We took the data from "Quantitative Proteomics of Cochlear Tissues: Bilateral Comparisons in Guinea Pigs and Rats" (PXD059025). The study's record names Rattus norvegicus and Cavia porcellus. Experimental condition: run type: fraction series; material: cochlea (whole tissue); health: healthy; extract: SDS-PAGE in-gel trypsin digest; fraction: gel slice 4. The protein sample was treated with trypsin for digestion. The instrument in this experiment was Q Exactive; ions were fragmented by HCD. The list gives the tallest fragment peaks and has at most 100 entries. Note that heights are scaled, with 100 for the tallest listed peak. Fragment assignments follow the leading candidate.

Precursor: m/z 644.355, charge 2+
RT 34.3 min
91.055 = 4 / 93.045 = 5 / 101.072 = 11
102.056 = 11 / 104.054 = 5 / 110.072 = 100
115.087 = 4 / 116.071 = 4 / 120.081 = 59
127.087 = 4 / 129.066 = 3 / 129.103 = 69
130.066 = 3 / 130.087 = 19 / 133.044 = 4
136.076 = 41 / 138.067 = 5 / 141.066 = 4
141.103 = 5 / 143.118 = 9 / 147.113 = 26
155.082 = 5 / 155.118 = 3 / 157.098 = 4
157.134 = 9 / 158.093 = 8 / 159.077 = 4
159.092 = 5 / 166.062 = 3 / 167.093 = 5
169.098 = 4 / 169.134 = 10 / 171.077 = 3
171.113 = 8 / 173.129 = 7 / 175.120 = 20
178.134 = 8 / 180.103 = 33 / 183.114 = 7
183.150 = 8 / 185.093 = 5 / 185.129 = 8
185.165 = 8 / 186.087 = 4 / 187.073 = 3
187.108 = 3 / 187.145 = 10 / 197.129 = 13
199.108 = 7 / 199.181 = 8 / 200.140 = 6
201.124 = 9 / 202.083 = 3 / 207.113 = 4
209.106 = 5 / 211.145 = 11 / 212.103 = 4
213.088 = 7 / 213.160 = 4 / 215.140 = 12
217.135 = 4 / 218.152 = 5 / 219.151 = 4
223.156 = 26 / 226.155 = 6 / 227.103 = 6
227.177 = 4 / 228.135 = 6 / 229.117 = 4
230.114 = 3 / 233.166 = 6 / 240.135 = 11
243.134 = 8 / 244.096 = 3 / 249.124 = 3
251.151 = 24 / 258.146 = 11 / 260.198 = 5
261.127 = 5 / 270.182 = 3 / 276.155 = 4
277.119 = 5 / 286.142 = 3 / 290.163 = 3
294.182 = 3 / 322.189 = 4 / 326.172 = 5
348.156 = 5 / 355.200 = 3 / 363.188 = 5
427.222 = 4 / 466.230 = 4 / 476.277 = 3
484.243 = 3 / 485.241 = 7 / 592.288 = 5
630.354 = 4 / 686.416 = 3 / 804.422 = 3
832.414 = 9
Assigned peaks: y1 (147.113) | y2 (276.155) | y3 (363.188) | y4 (476.277) | b2 (251.151) | y1-H2O (129.103) | y1-NH3 (130.087) | y2-H2O (258.146) | a2 (223.156) | internal FEA (348.156) | imm E (102.056) | imm H (110.072) | imm F (120.081)
Top candidate: HLTIFEALSEK
How sure: 99%
Mods: none
Share of listed intensity explained: 39%
Cleavages seen: 5 of 10
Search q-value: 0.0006
Source protein: Transferrin-like domain-containing protein (Tf, H0UWJ0)
Observed mass: 1286.695 Da